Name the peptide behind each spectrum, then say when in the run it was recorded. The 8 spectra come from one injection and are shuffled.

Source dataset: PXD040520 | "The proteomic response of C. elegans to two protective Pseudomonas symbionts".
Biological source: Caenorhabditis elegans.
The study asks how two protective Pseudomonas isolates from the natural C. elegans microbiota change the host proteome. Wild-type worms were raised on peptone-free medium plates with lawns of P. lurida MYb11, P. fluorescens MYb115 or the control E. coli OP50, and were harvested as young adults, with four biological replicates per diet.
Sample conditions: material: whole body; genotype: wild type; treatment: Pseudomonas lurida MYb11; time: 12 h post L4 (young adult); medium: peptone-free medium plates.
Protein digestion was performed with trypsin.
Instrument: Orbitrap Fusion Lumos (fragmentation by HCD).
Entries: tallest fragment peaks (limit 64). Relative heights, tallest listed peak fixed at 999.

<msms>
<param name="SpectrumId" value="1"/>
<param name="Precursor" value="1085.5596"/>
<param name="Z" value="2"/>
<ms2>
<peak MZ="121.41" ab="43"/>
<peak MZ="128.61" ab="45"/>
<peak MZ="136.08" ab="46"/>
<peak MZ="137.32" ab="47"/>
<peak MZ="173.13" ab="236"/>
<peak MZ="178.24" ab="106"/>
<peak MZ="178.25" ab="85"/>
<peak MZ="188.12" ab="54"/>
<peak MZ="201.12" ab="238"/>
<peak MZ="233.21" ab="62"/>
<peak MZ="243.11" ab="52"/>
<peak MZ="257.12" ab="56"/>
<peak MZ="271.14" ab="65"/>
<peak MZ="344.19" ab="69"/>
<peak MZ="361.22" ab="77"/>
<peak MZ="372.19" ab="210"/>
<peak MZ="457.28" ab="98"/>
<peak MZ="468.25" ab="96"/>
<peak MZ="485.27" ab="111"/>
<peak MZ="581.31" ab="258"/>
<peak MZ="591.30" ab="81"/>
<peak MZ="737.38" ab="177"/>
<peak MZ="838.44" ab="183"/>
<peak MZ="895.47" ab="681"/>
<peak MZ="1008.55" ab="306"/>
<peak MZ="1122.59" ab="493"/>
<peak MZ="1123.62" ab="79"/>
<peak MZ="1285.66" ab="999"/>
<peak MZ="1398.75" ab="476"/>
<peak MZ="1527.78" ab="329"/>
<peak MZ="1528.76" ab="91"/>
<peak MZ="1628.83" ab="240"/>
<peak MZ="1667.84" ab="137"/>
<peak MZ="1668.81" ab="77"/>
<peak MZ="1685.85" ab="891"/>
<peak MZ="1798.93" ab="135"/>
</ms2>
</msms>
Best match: TVGNIGTEIYNLGTGVGYSVR (confidence 99%)
Assignments: 1285.66 y12, 1685.85 y16, 895.47 y9, 1122.59 y11, 1398.75 y13, 1527.78 y14, 1008.55 y10, 581.31 y5, 1628.83 y15, 201.12 b2, 173.13 a2, 372.19 b4, 838.44 y8, 737.38 y7, 1667.84 y16-H2O, 1798.93 y17, 485.27 b5, 457.28 a5, 468.25 b5-NH3, 1668.81 y16-NH3, 361.22 y3, 344.19 y3-NH3, 271.14 int. VGN, 136.08 immonium Y
RT: 139.5 min

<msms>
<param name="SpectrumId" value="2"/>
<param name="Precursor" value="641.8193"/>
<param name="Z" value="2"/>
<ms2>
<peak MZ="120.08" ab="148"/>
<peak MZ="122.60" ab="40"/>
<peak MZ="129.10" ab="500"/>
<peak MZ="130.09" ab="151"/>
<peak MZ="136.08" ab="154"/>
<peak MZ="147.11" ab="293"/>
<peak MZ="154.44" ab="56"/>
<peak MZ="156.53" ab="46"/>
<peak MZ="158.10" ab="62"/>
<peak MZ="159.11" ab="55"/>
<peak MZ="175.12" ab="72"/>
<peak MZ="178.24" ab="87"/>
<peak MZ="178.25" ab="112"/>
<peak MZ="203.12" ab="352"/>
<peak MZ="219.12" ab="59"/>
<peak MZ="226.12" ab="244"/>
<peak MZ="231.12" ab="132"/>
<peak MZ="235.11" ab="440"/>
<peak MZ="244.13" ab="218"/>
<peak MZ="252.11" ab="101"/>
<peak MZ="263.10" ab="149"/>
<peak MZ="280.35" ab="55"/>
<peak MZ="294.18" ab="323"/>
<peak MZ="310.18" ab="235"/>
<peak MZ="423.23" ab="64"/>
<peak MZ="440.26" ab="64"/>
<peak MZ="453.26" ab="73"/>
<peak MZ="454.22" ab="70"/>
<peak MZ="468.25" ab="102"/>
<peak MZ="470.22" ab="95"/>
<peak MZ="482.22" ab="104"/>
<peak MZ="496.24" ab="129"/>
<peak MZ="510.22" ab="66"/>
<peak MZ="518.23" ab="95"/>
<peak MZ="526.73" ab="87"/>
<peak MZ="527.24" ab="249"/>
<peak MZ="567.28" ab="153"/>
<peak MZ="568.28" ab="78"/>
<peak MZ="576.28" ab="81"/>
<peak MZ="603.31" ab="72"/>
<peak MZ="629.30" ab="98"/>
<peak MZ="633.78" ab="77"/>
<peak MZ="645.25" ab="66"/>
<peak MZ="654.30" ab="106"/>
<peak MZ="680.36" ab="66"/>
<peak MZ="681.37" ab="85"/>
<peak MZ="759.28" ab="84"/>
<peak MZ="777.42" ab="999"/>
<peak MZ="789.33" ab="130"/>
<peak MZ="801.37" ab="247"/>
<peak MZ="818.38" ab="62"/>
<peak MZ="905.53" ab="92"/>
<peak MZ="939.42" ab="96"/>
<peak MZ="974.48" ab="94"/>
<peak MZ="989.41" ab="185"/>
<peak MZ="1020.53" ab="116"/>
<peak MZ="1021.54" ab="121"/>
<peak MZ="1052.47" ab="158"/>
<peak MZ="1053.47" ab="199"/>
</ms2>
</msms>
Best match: DFDKPLAGEYK (confidence 99%)
Assignments: 777.42 y7, 129.10 y1-H2O, 235.11 a2, 147.11 y1, 310.18 y2, 136.08 immonium Y, 567.28 y5, 130.09 y1-NH3, 263.10 b2, 120.08 immonium F, 496.24 y4, 468.25 int. PLAGE, 453.26 y8++, 680.36 y6
Probable co-eluting peptide: MVNHFC(cam)AEFK (2+, m/z 641.79): 231.12 b2, 294.18 y2, 423.23 y3, 482.22 b4, 629.30 b5, 654.30 y5, 801.37 y6, 989.41 b8, 1052.47 y8
RT: 75.8 min

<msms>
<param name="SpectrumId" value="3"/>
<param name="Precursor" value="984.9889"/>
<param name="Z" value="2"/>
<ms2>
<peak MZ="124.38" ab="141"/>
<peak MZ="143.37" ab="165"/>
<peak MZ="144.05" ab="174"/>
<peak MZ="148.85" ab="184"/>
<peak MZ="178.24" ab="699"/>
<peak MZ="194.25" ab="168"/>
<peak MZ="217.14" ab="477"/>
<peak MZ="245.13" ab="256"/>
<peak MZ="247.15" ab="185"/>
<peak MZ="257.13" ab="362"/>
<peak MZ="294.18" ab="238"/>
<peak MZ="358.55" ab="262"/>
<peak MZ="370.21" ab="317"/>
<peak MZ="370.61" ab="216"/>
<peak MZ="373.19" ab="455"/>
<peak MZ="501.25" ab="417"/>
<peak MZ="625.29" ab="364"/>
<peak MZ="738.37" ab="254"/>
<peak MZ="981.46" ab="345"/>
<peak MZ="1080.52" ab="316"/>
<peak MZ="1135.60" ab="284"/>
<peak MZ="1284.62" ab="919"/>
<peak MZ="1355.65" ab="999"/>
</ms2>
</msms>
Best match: LMQQIAGFVNEISDEFK (confidence 99%)
Assignments: 1355.65 y12, 1284.62 y11, 217.14 a2, 373.19 b3, 501.25 b4, 625.29 y5, 257.13 int. QQ, 981.46 y8, 370.21 int. QQI, 1080.52 y9, 245.13 b2, 738.37 y6, 294.18 y2
RT: 165.3 min

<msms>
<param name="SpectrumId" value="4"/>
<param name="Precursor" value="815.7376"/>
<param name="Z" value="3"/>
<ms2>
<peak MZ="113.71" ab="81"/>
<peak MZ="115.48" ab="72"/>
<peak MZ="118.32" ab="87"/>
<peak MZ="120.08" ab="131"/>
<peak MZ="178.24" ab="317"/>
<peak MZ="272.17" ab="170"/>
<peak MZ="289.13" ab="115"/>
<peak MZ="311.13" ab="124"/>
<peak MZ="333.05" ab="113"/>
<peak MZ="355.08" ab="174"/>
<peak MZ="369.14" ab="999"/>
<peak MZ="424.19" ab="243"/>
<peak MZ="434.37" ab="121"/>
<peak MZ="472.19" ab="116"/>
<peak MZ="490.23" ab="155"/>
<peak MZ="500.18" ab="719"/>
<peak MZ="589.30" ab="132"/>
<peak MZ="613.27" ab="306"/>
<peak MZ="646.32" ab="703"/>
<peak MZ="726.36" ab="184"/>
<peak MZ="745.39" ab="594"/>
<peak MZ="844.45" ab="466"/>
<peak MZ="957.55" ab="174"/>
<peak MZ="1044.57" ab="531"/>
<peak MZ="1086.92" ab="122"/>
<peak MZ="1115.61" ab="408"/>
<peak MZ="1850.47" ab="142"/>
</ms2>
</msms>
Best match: (pyro)-QAADMILLDDNFASIVVGVEEGR (confidence 99%)
Assignments: 369.14 b4, 500.18 b5, 646.32 y6, 745.39 y7, 1044.57 y10, 844.45 y8, 1115.61 y11, 613.27 b6, 726.36 b7, 957.55 y9, 490.23 y4, 589.30 y5, 120.08 immonium F, 472.19 a5
RT: 173.3 min

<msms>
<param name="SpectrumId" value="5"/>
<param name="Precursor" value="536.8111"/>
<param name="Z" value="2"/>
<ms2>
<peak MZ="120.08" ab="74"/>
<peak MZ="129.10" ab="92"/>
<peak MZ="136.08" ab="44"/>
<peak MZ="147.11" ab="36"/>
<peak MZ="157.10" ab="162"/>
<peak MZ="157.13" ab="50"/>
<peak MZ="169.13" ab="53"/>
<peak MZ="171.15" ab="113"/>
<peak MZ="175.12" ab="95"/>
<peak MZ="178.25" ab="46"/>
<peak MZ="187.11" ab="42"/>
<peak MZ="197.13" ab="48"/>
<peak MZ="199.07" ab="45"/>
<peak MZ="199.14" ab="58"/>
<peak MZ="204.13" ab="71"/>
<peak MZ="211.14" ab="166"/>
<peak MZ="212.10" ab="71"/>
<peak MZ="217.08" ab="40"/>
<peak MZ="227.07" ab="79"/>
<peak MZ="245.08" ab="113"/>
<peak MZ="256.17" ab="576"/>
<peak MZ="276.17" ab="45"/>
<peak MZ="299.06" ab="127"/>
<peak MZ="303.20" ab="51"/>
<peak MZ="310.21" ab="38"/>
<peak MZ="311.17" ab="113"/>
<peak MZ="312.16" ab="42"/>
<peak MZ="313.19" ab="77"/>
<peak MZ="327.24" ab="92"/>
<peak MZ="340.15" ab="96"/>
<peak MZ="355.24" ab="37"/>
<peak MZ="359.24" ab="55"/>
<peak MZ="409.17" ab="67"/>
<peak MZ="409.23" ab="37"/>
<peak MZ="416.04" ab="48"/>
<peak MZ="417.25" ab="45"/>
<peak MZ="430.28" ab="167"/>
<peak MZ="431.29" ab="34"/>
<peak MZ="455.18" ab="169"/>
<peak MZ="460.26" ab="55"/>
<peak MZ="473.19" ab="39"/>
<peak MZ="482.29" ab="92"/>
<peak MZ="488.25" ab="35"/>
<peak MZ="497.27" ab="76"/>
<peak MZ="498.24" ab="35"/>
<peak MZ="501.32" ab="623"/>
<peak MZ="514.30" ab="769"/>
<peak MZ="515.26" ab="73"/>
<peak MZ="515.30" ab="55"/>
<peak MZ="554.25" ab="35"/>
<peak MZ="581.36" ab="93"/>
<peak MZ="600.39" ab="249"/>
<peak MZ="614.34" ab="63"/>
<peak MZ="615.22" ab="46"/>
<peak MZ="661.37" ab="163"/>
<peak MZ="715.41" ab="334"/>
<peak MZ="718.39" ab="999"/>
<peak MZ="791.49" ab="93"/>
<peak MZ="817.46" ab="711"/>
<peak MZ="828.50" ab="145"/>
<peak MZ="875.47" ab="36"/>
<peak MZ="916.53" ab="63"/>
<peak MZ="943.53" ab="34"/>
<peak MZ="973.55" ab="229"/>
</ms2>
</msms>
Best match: VGVVGFPNVGK (confidence 99%)
Assignments: 718.39 y7, 514.30 y5, 817.46 y8, 256.17 b3, 973.55 y10, 661.37 y6, 157.10 b2, 171.15 int. VV-CO, 311.17 int. PNV, 129.10 a2, 327.24 a4, 313.19 int. GVVG, 497.27 y5-NH3, 120.08 immonium F, 204.13 y2, 212.10 int. PN, 916.53 y9, 199.14 int. VV, 303.20 y3, 417.25 y4, 187.11 y2-NH3, 355.24 b4, 409.23 y8++, 147.11 y1
RT: 103.3 min

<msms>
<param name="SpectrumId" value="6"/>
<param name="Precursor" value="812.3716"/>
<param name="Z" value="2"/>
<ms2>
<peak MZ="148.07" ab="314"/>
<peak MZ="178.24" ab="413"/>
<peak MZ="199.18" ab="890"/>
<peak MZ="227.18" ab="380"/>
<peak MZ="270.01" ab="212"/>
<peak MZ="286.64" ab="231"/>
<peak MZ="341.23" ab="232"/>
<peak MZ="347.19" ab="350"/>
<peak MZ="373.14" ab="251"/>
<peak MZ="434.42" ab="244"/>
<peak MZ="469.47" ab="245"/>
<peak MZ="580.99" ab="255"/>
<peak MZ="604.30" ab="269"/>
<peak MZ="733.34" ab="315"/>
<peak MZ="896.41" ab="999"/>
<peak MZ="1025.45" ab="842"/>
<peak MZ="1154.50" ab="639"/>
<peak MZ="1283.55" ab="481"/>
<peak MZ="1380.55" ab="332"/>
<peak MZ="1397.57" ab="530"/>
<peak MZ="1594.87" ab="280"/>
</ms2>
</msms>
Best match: LLNEEEYEEQAEK (confidence 99%)
Assignments: 896.41 y7, 199.18 a2, 1025.45 y8, 1154.50 y9, 1397.57 y11, 1283.55 y10, 227.18 b2, 347.19 y3, 1380.55 y11-NH3, 733.34 y6, 604.30 y5, 373.14 int. NEE
RT: 76.3 min

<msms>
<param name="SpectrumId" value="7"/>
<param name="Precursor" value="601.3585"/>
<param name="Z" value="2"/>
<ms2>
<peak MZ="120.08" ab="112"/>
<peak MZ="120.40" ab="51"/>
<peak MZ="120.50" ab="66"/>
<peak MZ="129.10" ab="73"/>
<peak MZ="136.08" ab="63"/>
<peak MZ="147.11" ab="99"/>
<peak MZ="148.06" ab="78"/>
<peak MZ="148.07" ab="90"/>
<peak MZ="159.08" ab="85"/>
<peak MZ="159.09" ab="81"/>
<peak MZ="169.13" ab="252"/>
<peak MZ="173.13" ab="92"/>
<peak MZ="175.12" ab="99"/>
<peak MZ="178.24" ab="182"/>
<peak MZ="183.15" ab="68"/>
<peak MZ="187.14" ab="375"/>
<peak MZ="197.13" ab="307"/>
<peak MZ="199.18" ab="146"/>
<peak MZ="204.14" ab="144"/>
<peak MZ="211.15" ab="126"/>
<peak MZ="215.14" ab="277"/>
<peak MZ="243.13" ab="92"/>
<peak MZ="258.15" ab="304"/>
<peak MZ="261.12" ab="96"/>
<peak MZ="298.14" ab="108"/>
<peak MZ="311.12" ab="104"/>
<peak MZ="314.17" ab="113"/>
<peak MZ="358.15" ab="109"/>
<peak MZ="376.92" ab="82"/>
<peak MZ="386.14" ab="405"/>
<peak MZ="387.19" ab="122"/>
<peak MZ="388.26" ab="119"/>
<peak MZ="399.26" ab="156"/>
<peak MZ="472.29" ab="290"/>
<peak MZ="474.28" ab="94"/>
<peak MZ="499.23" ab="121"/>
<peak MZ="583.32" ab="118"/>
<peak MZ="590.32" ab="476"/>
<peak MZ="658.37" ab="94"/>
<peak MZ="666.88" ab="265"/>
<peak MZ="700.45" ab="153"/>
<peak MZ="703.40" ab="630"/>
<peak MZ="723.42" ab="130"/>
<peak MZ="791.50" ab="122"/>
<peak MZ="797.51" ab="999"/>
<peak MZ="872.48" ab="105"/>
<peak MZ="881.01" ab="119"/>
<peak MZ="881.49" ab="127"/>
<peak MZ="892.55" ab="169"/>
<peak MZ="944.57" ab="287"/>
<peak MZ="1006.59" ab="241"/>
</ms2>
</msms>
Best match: TGVFPLIWLR (confidence 99%)
Assignments: 797.51 y6, 258.15 b3, 944.57 y7, 399.26 y6++, 700.45 y5, 120.08 immonium F, 175.12 y1, 474.28 y3, 159.08 b2, 159.09 immonium W
RT: 157.2 min

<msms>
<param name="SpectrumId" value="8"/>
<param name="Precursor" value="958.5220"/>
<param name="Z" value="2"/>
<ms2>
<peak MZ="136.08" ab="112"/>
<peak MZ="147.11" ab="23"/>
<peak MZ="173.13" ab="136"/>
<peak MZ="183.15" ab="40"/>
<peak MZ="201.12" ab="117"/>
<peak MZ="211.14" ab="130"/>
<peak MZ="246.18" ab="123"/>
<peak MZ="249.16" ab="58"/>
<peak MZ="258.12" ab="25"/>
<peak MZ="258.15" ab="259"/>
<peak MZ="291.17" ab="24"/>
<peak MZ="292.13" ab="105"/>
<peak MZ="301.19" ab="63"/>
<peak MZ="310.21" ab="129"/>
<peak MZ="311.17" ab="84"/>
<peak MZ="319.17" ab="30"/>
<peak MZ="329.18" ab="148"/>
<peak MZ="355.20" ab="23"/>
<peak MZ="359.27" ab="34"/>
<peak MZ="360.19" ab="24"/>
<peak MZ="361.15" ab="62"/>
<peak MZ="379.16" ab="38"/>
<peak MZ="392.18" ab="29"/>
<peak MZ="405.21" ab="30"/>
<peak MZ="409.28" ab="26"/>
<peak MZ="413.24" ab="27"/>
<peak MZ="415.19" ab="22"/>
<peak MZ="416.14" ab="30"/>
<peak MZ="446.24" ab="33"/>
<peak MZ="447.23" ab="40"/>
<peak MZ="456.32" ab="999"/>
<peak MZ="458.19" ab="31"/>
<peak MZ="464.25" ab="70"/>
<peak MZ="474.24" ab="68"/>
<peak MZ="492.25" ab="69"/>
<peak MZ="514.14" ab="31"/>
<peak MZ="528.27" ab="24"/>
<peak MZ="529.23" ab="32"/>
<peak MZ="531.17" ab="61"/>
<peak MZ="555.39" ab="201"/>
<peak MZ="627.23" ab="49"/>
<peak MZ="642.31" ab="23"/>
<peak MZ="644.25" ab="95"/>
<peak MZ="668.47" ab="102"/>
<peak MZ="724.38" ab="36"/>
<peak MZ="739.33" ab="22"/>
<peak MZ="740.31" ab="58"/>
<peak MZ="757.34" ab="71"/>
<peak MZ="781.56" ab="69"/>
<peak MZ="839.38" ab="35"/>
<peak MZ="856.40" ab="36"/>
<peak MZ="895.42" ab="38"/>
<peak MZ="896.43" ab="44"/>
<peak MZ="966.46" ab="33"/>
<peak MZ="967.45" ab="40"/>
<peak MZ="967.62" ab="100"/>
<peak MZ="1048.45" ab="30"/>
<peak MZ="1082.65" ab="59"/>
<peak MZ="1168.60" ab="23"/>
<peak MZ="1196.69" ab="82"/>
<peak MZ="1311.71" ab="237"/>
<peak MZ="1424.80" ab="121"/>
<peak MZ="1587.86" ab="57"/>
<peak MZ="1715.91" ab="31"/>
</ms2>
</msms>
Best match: SIGAYIDNDGEIIVPLVK (confidence 99%)
Assignments: 456.32 y4, 258.15 b3, 1311.71 y12, 555.39 y5, 329.18 b4, 173.13 a2, 211.14 int. PL, 310.21 int. IVP, 246.18 y2, 1424.80 y13, 201.12 b2, 136.08 immonium Y, 292.13 int. GAY, 668.47 y6, 967.62 y9, 311.17 b4-H2O, 1196.69 y11, 464.25 a5, 781.56 y7, 492.25 b5, 474.24 b5-H2O, 301.19 a4, 1082.65 y10, 1587.86 y14, 183.15 int. PL-CO, 359.27 y3, 458.19 int. IDND, 405.21 int. IGAY, 416.14 int. NDGE, 392.18 int. YID, 413.24 int. GEII, 409.28 int. VPLV, 147.11 y1, 415.19 int. DGEI
RT: 144.4 min